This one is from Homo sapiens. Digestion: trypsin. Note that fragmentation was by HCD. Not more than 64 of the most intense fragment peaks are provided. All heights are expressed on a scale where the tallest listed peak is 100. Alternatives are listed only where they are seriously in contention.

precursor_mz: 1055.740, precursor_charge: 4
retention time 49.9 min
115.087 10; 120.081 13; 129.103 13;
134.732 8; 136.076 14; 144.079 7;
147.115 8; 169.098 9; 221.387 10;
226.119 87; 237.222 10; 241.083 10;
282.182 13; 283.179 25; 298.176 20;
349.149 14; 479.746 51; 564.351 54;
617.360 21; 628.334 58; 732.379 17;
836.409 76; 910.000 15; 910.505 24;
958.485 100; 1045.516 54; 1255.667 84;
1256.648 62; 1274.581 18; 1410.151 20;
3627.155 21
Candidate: SSPQPPEGLTEMEEEEEEEQDPGKPALPLSPEDLESLR picked at isotope +1 (prob. 0.55) or another sequence or form (prob. 0.45)
Measured neutral mass: 4218.931 Da (M+1 peak)
Fragment assignments:
958.485	y8
226.119	int(PQ)
1255.667	y11
628.334	y11++
564.351	int(PGKPAL)
1045.516	y9
479.746	y8++
910.505	y17++ isotope
617.360	y5
298.176	int(PLS)
1410.151	y25-NH3++
732.379	y6
910.000	y17++
282.182	int(PAL)
169.098	int(PA)